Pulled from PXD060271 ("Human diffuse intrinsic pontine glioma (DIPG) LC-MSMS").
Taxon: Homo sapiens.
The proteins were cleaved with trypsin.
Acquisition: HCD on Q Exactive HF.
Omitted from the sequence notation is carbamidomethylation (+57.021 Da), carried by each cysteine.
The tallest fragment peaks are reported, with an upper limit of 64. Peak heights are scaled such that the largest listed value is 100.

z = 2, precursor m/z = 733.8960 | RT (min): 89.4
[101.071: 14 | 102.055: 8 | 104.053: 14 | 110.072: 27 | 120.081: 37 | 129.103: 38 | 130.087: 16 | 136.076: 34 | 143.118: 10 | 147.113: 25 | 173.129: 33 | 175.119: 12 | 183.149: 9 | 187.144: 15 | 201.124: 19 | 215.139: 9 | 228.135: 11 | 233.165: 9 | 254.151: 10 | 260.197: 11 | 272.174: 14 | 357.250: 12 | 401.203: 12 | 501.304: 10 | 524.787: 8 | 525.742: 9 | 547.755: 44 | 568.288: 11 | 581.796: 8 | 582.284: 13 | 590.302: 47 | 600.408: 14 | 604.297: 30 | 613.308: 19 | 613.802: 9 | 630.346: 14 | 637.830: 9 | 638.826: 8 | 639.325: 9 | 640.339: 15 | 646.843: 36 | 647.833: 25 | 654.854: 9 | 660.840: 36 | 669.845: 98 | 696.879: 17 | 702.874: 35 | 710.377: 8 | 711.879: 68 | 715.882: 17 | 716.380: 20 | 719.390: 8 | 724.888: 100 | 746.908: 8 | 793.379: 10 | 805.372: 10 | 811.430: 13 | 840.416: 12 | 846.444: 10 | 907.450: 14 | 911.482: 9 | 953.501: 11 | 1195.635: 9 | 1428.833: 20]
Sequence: GTIEILSDVQLIK, carrying a calcium ion in place of two protons (+37.947 Da) at an undetermined site (0.75); else none of these (0.25)
Interpreted peaks: y1 (147.113), y2 (260.197), y5 (600.408), y7 (840.416), y8 (953.501), y10 (1195.635), y11^2 (654.854), b4 (401.203), y1-H2O (129.103), y1-NH3 (130.087), y9-H2O^2 (524.787), b3-H2O (254.151), precursor-H2O^2 (724.888), imm(Q) (101.071), imm(E) (102.055)